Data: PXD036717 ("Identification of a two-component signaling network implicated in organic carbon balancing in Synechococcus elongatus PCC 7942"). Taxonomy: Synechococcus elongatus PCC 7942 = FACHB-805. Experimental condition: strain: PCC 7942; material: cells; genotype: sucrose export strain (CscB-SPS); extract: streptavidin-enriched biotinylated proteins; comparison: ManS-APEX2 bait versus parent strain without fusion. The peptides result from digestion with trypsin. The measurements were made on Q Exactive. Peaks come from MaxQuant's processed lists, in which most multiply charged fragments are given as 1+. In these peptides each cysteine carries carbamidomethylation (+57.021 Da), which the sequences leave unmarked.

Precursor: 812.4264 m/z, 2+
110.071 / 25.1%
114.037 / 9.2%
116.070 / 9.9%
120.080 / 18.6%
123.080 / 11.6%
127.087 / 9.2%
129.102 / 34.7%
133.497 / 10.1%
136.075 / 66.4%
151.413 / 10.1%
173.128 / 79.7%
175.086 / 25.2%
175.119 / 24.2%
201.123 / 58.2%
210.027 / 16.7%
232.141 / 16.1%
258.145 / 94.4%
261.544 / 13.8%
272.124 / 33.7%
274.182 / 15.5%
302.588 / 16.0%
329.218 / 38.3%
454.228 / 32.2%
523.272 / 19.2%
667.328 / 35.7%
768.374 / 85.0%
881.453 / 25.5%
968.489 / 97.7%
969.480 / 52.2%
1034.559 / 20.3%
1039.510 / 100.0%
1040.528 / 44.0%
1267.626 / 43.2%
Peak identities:
110.07  immonium H
173.13  a2
175.12  y1
201.12  b2
232.14  y2
258.15  b3
272.12  internal GVD
454.23  b5-H2O
523.27  y5
667.33  y7
768.37  y8
881.45  y9
968.49  y10
1267.63  y13
Proposed peptide: SLGVDLASLTGSGPHGR
Match confidence: very strong
PTMs: none | Formula: C68H114N22O24 | Matched intensity: 56% | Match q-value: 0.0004 | Order not shown by the fragments: S1-L2, D5-A7, G11-S12, G13-H15